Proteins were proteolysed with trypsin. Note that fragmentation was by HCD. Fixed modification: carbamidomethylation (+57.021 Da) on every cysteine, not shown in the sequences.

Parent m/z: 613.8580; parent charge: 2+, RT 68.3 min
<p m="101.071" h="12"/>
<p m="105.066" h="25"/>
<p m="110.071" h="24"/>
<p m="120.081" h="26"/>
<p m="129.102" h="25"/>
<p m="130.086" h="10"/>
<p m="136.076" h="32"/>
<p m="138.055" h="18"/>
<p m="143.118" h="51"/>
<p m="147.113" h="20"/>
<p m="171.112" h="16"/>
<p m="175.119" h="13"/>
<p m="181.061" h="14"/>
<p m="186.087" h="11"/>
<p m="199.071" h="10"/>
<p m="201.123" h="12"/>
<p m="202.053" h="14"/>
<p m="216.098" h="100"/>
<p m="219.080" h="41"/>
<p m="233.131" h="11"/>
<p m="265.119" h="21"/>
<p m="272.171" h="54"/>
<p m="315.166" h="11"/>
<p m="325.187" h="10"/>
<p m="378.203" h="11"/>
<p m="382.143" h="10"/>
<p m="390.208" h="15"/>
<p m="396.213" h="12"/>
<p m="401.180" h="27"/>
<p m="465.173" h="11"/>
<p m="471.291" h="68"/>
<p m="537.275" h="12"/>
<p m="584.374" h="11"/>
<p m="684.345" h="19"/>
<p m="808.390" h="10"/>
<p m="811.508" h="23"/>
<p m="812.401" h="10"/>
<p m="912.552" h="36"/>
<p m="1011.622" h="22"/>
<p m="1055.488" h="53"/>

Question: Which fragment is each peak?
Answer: 147.113 is y1, 471.291 is y4, 584.374 is y5, 811.508 is y8, 912.552 is y9, 1011.622 is y10, 216.098 is b2, 315.166 is b3, 129.102 is y1-H2O, 130.086 is y1-NH3, 199.071 is b2-NH3, 325.187 is internal PVQ, 101.071 is imm(Q)

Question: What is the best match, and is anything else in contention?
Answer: SQVTGGILPVQK, 99%